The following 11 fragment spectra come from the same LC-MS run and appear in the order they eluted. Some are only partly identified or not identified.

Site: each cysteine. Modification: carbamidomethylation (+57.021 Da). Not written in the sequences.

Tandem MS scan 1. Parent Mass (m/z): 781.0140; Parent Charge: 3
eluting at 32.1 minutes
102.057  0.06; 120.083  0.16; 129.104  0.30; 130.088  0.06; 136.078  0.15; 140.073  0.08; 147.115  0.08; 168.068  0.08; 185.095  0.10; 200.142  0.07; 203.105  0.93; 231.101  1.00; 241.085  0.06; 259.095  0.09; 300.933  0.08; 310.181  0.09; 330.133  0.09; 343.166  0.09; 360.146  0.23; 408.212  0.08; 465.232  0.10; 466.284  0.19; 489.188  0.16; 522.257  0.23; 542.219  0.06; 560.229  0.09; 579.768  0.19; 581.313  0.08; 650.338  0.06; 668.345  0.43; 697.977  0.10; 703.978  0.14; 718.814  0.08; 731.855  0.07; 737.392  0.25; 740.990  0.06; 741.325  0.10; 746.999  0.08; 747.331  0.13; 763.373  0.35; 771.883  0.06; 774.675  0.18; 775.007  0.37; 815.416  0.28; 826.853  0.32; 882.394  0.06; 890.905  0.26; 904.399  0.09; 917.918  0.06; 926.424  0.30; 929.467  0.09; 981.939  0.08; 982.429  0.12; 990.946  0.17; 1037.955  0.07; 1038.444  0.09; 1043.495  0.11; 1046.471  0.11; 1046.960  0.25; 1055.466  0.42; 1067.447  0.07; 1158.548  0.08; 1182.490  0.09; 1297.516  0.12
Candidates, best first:
1. TEEEAKSEYDDNNFSDRYK with an M+1 precursor [0.99]
Elemental formula: C98H142N26O41; Matched intensity: 84%; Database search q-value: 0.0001; Source protein: ATP-dependent zinc metalloprotease FtsH (ftsH, A0A4R9CGJ7); Precursor neutral mass: 2340.020 Da (M+1 peak); Residues whose order the peaks leave open: S7-E8, Y9-D10
Identified fragments: 147.115 -> y1 | 310.181 -> y2 | 466.284 -> y3 | 581.313 -> y4 | 668.345 -> y5 | 815.416 -> y6 | 408.212 -> y6++ | 929.467 -> y7 | 465.232 -> y7++ | 1043.495 -> y8 | 522.257 -> y8++ | 579.768 -> y9++ | 718.814 -> y11++ | 826.853 -> y13++ | 890.905 -> y14++ | 926.424 -> y15++ | 990.946 -> y16++ | 1055.466 -> y17++ | 703.978 -> y17+++ | 746.999 -> y18+++ | 231.101 -> b2 | 360.146 -> b3 | 489.188 -> b4 | 560.229 -> b5 | 904.399 -> b8 | 1182.490 -> b10 | 1297.516 -> b11 | 129.104 -> y1-H2O | 130.088 -> y1-NH3 | 650.338 -> y5-H2O | 882.394 -> y14-NH3++ | 917.918 -> y15-NH3++ | 981.939 -> y16-H2O++ | 982.429 -> y16-NH3++ | 1046.471 -> y17-H2O++ | 1046.960 -> y17-NH3++ | 542.219 -> b5-H2O | 203.105 -> a2 | 774.675 -> parent-H2O+++ | 775.007 -> parent-NH3+++ | 200.142 -> int AK | 241.085 -> int EE-H2O | 259.095 -> int EE | 330.133 -> int EEA | 102.057 -> imm E | 120.083 -> imm F | 136.078 -> imm Y | 747.331 -> y18+++ M+1

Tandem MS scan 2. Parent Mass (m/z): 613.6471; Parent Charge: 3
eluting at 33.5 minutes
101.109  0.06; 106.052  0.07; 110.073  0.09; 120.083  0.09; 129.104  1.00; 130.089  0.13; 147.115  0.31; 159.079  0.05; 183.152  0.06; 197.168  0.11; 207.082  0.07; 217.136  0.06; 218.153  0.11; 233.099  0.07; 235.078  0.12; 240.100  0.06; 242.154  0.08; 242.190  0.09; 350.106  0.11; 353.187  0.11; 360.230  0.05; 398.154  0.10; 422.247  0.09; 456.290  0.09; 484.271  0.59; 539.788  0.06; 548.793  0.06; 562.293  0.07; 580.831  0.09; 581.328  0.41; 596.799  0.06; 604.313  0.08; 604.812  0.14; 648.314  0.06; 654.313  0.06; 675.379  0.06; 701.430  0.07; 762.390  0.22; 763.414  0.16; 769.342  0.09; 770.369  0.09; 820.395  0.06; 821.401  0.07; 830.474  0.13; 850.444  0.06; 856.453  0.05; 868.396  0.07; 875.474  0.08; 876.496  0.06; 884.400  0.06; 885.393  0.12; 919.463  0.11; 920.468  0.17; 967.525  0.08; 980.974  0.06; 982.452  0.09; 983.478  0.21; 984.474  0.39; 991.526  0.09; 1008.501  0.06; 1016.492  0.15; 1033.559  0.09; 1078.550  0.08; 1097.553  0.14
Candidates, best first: unknown
Precursor neutral mass: 1837.919 Da

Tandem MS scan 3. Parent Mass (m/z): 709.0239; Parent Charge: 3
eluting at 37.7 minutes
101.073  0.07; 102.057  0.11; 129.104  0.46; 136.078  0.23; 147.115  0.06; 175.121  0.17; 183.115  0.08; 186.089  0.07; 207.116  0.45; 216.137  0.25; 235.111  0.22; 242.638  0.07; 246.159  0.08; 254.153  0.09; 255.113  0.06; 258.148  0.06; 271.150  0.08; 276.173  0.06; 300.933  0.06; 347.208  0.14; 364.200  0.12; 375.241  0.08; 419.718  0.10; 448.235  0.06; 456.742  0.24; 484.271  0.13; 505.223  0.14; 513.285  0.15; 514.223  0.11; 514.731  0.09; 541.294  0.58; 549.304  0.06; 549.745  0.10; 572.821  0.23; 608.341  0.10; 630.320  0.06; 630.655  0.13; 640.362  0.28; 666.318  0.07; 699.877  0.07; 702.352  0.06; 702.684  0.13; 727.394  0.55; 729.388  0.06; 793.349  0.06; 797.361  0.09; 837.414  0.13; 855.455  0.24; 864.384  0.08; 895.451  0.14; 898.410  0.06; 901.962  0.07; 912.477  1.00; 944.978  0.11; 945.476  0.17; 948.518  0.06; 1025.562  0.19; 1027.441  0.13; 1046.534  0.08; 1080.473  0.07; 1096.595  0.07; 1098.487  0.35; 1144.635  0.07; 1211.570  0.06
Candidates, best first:
1. AYSKTDMTEAIGQSVGHTAR with an M+2 precursor [0.99]
Elemental formula: C88H143N27O32S; Matched intensity: 76%; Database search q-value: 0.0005; Precursor neutral mass: 2124.050 Da (M+2 peak); Residues whose order the peaks leave open: A1-Y2, S3-K4, T5-D6
Identified fragments: 175.121 -> y1 | 246.159 -> y2 | 347.208 -> y3 | 484.271 -> y4 | 242.638 -> y4++ | 541.294 -> y5 | 271.150 -> y5++ | 640.362 -> y6 | 727.394 -> y7 | 364.200 -> y7++ | 855.455 -> y8 | 912.477 -> y9 | 456.742 -> y9++ | 1025.562 -> y10 | 513.285 -> y10++ | 1096.595 -> y11 | 837.414 -> y16++ | 944.978 -> y18++ | 630.320 -> y18+++ | 235.111 -> b2 | 666.318 -> b6 | 797.361 -> b7 | 898.410 -> b8 | 1098.487 -> b10 | 549.745 -> b10++ | 1211.570 -> b11 | 419.718 -> y8-NH3++ | 895.451 -> y9-NH3 | 505.223 -> b9-H2O++ | 1080.473 -> b10-H2O | 207.116 -> a2 | 702.352 -> parent-H2O+++ | 702.684 -> parent-NH3+++ | 186.089 -> int GQ | 216.137 -> int SK | 101.073 -> imm Q | 102.057 -> imm E | 136.078 -> imm Y | 630.655 -> y18+++ M+1 | 945.476 -> y18++ M+1

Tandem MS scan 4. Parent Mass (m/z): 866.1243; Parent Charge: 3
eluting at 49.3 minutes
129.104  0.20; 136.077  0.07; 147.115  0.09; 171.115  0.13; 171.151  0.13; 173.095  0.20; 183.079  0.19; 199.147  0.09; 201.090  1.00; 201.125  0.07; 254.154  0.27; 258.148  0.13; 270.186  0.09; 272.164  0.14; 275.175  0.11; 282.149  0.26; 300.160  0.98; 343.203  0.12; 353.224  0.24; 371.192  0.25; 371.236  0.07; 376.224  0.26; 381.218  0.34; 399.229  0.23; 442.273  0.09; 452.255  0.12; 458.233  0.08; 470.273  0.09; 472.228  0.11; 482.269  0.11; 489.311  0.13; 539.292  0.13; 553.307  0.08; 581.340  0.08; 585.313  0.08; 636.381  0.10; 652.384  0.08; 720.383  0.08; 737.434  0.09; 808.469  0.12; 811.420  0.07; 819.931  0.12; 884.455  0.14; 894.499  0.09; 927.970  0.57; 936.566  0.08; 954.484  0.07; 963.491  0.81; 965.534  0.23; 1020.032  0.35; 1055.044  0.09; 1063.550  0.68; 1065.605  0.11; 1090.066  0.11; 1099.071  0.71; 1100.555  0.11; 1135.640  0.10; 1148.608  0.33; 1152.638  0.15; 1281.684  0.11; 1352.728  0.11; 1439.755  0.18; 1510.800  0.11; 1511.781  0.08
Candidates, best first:
1. EAVVASLASEQASAESEKATFLTQK with an M+1 precursor [0.99]
Elemental formula: C111H183N29O42; Matched intensity: 82%; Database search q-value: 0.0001; Precursor neutral mass: 2595.351 Da (M+1 peak); Residues whose order the peaks leave open: E1-A2
Identified fragments: 147.115 -> y1 | 275.175 -> y2 | 376.224 -> y3 | 489.311 -> y4 | 636.381 -> y5 | 737.434 -> y6 | 808.469 -> y7 | 936.566 -> y8 | 1065.605 -> y9 | 1152.638 -> y10 | 1281.684 -> y11 | 1352.728 -> y12 | 1439.755 -> y13 | 720.383 -> y13++ | 1510.800 -> y14 | 819.931 -> y15++ | 884.455 -> y16++ | 927.970 -> y17++ | 963.491 -> y18++ | 1020.032 -> y19++ | 1063.550 -> y20++ | 1099.071 -> y21++ | 1148.608 -> y22++ | 201.090 -> b2 | 300.160 -> b3 | 399.229 -> b4 | 129.104 -> y1-H2O | 258.148 -> y2-NH3 | 811.420 -> y15-NH3++ | 954.484 -> y18-H2O++ | 1055.044 -> y20-NH3++ | 1090.066 -> y21-H2O++ | 183.079 -> b2-H2O | 282.149 -> b3-H2O | 381.218 -> b4-H2O | 452.255 -> b5-H2O | 539.292 -> b6-H2O | 173.095 -> a2 | 272.164 -> a3 | 371.236 -> a4 | 171.115 -> int AV | 171.151 -> int VV-CO | 199.147 -> int VV | 201.125 -> int SL | 270.186 -> int AVV | 343.203 -> int LTQ

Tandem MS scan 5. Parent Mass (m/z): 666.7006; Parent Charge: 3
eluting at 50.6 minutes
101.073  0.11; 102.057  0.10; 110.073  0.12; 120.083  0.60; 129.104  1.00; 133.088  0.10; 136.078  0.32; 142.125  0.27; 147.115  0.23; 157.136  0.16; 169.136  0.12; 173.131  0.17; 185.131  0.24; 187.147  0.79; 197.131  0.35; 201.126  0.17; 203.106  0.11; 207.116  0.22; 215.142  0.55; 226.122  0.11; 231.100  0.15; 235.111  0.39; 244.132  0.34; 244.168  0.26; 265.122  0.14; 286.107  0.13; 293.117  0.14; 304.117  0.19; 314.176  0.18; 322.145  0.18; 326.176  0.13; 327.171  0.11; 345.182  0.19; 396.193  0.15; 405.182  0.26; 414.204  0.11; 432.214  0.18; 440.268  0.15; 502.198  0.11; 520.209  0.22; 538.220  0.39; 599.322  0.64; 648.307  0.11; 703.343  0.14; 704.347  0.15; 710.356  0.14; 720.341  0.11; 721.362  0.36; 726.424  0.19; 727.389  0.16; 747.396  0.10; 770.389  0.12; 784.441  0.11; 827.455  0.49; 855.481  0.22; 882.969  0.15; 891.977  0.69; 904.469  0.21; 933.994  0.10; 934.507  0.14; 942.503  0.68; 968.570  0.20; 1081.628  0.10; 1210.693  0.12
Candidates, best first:
1. ITESDLQELLKQPGNSPK with an M+1 precursor [0.99]
Elemental formula: C86H145N23O31; Matched intensity: 51%; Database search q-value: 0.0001; Source protein: ATP-dependent helicase/deoxyribonuclease subunit B (addB, A0A7Z8G3S2); Precursor neutral mass: 1997.080 Da (M+1 peak); Residues whose order the peaks leave open: S4-D5, L6-Q7, E8-L9, P13-S16
Identified fragments: 147.115 -> y1 | 244.168 -> y2 | 599.322 -> y6 | 727.389 -> y7 | 855.481 -> y8 | 968.570 -> y9 | 1210.693 -> y11 | 726.424 -> y13++ | 827.455 -> y15++ | 891.977 -> y16++ | 942.503 -> y17++ | 215.142 -> b2 | 129.104 -> y1-H2O | 314.176 -> y3-NH3 | 710.356 -> y7-NH3 | 882.969 -> y16-H2O++ | 933.994 -> y17-NH3++ | 197.131 -> b2-H2O | 326.176 -> b3-H2O | 187.147 -> a2 | 203.106 -> int TE-CO | 226.122 -> int QP | 231.100 -> int TE | 101.073 -> imm Q | 102.057 -> imm E

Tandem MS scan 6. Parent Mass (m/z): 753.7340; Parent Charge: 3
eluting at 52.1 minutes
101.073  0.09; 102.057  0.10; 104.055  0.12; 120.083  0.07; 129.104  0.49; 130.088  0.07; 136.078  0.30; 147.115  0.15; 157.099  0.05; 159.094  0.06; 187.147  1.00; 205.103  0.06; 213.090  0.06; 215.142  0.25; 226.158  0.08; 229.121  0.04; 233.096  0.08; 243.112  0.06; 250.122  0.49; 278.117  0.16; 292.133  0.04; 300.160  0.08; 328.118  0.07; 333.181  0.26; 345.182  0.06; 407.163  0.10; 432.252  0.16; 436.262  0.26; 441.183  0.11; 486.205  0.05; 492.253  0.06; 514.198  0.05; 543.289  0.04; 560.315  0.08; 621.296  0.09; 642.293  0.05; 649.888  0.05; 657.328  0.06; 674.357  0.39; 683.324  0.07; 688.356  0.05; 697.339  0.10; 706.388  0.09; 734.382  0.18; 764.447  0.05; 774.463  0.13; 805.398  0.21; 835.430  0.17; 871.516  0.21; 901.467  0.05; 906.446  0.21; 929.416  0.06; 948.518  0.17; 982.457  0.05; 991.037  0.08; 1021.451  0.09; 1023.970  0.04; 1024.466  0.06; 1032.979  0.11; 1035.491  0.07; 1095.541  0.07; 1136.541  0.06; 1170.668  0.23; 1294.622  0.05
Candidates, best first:
1. NYYQDYLKPTTPPGALFAAK with an M+1 precursor [0.90]
Elemental formula: C107H156N24O30; Matched intensity: 36%; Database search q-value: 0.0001; Source protein: Ribonuclease HIII (rnhC, A0AAW8RFX8); Precursor neutral mass: 2258.180 Da (M+1 peak); Residues whose order the peaks leave open: N1-Y2, Q4-L7, P9-T11, P13-L16, F17-A19
Identified fragments: 147.115 -> y1 | 436.262 -> y4 | 774.463 -> y8 | 871.516 -> y9 | 1170.668 -> y12 | 649.888 -> y13++ | 991.037 -> y18++ | 278.117 -> b2 | 441.183 -> b3 | 129.104 -> y1-H2O | 130.088 -> y1-NH3 | 250.122 -> a2 | 300.160 -> int PTT | 407.163 -> int YQD | 101.073 -> imm Q | 120.083 -> imm F | 136.078 -> imm Y

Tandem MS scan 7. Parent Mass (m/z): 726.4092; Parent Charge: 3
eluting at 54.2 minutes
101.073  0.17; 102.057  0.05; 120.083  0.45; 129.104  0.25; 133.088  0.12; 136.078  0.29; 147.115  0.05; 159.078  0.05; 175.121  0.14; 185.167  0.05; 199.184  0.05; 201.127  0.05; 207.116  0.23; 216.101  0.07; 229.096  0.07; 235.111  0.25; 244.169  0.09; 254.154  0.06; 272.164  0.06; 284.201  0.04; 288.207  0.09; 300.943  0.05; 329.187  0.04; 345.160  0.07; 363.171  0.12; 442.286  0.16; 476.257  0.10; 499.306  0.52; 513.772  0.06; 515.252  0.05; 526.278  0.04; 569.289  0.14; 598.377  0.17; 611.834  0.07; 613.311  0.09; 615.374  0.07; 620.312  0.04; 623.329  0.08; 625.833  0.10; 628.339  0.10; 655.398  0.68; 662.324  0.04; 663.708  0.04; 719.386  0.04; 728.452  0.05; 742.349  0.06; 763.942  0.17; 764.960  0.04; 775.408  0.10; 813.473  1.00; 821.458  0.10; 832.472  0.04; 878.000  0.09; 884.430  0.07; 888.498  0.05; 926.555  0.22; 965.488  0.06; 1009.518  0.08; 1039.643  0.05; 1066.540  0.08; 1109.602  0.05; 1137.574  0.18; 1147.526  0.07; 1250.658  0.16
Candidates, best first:
1. FSQLFKEEQLISAGVGPGIR with an M+1 precursor [0.99]
Elemental formula: C99H158N26O29; Matched intensity: 67%; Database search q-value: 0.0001; Source protein: diphosphomevalonate decarboxylase (mvaD, A0AAW8R687); Precursor neutral mass: 2176.206 Da (M+1 peak); Residues whose order the peaks leave open: F1-S2, K6-E8, S12-A13, P17-G18
Identified fragments: 175.121 -> y1 | 288.207 -> y2 | 442.286 -> y4 | 499.306 -> y5 | 598.377 -> y6 | 655.398 -> y7 | 813.473 -> y9 | 926.555 -> y10 | 1039.643 -> y11 | 235.111 -> b2 | 363.171 -> b3 | 476.257 -> b4 | 623.329 -> b5 | 1009.518 -> b8 | 1137.574 -> b9 | 569.289 -> b9++ | 1250.658 -> b10 | 625.833 -> b10++ | 345.160 -> b3-H2O | 207.116 -> a2 | 159.078 -> int SA | 201.127 -> int IS | 216.101 -> int SQ | 254.154 -> int VGP | 272.164 -> int ISA | 329.187 -> int SQL | 515.252 -> int KEEQ | 101.073 -> imm Q | 102.057 -> imm E | 120.083 -> imm F

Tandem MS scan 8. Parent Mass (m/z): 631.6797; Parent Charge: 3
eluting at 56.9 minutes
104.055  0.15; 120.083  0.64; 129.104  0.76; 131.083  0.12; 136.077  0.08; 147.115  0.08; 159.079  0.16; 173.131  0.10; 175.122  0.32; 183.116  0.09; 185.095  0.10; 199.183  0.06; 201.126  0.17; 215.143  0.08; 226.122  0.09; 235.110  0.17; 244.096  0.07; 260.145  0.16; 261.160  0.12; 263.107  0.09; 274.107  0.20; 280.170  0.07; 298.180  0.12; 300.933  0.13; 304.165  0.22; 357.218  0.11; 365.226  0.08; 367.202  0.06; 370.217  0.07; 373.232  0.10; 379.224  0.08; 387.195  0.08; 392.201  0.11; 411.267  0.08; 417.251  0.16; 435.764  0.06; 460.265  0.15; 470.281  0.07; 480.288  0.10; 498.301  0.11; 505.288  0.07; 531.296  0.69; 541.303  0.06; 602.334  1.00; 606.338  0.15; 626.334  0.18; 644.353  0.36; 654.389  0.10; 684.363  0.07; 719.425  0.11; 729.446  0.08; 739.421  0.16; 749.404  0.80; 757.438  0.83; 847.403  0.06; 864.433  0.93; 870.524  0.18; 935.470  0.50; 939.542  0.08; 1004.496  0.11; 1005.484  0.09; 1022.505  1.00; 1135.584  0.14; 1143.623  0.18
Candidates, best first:
1. MKISPSILSADFANLER with an M+1 precursor [0.99]
Elemental formula: C83H138N22O26S; Matched intensity: 81%; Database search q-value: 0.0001; Source protein: Ribulose-phosphate 3-epimerase (rpe, A0A2R8A0M6); Precursor neutral mass: 1892.017 Da (M+1 peak); Residues whose order the peaks leave open: M1-K2, P5-S6
Identified fragments: 175.122 -> y1 | 304.165 -> y2 | 417.251 -> y3 | 531.296 -> y4 | 602.334 -> y5 | 749.404 -> y6 | 864.433 -> y7 | 935.470 -> y8 | 1022.505 -> y9 | 1135.584 -> y10 | 260.145 -> b2 | 373.232 -> b3 | 460.265 -> b4 | 644.353 -> b6 | 757.438 -> b7 | 379.224 -> b7++ | 870.524 -> b8 | 435.764 -> b8++ | 1143.623 -> b11 | 847.403 -> y7-NH3 | 1004.496 -> y9-H2O | 1005.484 -> y9-NH3 | 739.421 -> b7-H2O | 370.217 -> b7-H2O++ | 939.542 -> b9-H2O | 470.281 -> b9-H2O++ | 729.446 -> a7 | 131.083 -> int SA-CO | 159.079 -> int SA | 173.131 -> int IS-CO | 183.116 -> int IS-H2O | 185.095 -> int SP | 201.126 -> int IS | 235.110 -> int DF-CO | 263.107 -> int DF | 274.107 -> int SAD | 280.170 -> int ISP-H2O | 298.180 -> int ISP | 387.195 -> int LSAD | 411.267 -> int PSIL | 498.301 -> int PSILS | 104.055 -> imm M | 120.083 -> imm F

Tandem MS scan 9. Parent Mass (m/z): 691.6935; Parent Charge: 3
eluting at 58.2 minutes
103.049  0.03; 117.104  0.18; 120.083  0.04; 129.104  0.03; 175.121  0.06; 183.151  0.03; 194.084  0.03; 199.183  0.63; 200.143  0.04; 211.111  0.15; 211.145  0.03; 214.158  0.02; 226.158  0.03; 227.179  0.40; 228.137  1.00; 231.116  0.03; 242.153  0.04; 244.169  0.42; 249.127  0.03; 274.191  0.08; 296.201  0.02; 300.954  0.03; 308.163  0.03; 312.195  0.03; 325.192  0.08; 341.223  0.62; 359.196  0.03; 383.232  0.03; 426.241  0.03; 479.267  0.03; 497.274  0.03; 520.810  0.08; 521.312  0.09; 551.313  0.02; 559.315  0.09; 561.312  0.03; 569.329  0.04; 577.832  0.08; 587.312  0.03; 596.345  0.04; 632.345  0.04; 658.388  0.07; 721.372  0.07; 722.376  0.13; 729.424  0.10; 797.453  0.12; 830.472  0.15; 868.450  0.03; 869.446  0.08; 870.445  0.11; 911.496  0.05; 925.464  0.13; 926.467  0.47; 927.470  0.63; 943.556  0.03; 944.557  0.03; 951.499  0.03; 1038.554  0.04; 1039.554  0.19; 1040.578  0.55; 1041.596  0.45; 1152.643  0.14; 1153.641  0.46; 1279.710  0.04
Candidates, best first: unassigned
Precursor neutral mass: 2072.059 Da

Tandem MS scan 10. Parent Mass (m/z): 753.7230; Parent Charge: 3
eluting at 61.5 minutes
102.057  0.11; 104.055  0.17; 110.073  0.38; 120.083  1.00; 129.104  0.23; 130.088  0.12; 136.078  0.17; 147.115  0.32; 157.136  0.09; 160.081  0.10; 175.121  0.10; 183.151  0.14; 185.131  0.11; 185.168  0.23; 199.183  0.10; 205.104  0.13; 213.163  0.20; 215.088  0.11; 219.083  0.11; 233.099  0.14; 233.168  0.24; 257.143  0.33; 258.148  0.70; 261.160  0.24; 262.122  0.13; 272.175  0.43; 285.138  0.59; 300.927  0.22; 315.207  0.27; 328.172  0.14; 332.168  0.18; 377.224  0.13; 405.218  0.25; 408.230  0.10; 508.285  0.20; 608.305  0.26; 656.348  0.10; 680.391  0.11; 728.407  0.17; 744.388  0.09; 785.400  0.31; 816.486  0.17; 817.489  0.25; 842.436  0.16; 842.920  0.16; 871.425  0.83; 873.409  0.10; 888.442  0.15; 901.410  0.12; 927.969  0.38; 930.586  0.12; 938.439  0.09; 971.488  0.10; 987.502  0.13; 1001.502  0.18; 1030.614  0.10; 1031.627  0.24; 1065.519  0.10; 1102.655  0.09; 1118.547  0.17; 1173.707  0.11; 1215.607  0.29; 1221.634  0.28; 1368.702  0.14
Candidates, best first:
1. SGLFIGN(deam)SMPIRDVDTFFNK [0.98]
Elemental formula: C102H155N25O31S; Mass error: +19.0 ppm; Matched intensity: 38%; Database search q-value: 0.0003; Source protein: 2-succinyl-5-enolpyruvyl-6-hydroxy-3-cyclohexene-1-carboxylate synthase (menD, A0A7Z8CZF7); Precursor neutral mass: 2258.147 Da; Residues whose order the peaks leave open: S1-L3, S8-D15, T16-F17
Identified fragments: 147.115 -> y1 | 261.160 -> y2 | 408.230 -> y3 | 656.348 -> y5 | 785.400 -> y13++ | 842.920 -> y14++ | 871.425 -> y15++ | 927.969 -> y16++ | 1001.502 -> y17++ | 258.148 -> b3 | 405.218 -> b4 | 129.104 -> y1-H2O | 130.088 -> y1-NH3 | 377.224 -> a4 | 104.055 -> imm M | 120.083 -> imm F

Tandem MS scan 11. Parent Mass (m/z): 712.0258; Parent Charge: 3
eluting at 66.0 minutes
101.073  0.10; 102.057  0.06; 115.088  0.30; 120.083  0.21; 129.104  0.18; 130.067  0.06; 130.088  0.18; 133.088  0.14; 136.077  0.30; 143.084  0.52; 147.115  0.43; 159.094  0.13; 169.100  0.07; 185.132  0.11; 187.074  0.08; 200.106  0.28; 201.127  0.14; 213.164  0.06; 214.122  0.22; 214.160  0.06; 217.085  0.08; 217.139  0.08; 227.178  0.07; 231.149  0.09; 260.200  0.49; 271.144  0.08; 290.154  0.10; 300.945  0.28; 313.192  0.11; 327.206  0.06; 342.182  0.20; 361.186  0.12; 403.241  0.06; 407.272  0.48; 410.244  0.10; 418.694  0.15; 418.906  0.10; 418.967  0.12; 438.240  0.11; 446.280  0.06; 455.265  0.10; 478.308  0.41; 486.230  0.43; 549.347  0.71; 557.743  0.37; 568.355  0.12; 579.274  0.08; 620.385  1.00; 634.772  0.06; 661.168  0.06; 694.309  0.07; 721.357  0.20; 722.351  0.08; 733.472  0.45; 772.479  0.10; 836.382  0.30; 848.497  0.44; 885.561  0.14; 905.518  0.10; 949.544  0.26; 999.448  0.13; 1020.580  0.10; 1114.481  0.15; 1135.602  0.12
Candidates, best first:
1. AAAQLLEDYDATDLAAAFLK plus an aluminium ion in place of three protons (+23.958 Da), site not determined [0.90]
Source protein: DEAD-box ATP-dependent RNA helicase CshA (cshA, A0AAW8RAM1); Precursor neutral mass: 2133.056 Da
Identified fragments: 147.115 -> y1 | 260.200 -> y2 | 407.272 -> y3 | 478.308 -> y4 | 549.347 -> y5 | 620.385 -> y6 | 733.472 -> y7 | 848.497 -> y8 | 949.544 -> y9 | 1020.580 -> y10 | 1135.602 -> y11 | 143.084 -> b2 | 214.122 -> b3 | 342.182 -> b4 | 455.265 -> b5 | 568.355 -> b6 | 721.357 -> b7 | 836.382 -> b8 | 999.448 -> b9 | 1114.481 -> b10 | 129.104 -> y1-H2O | 130.088 -> y1-NH3 | 231.149 -> y4-NH3++ | 438.240 -> b5-NH3 | 115.088 -> a2 | 185.132 -> int LA | 187.074 -> int DA | 200.106 -> int AQ | 217.085 -> int TD | 227.178 -> int LL | 271.144 -> int AAQ | 290.154 -> int AAF | 313.192 -> int AQL | 327.206 -> int LAAA | 403.241 -> int AAFL | 101.073 -> imm Q | 120.083 -> imm F | 136.077 -> imm Y

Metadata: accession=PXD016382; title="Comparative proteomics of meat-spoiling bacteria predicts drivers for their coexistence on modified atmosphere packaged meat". Conditions of this sample: material: bacterial cells; medium: meat simulation medium; time: exponential growth phase. Protease: trypsin. The mass spectrometer used was Q Exactive HF-X, with HCD as the fragmentation method.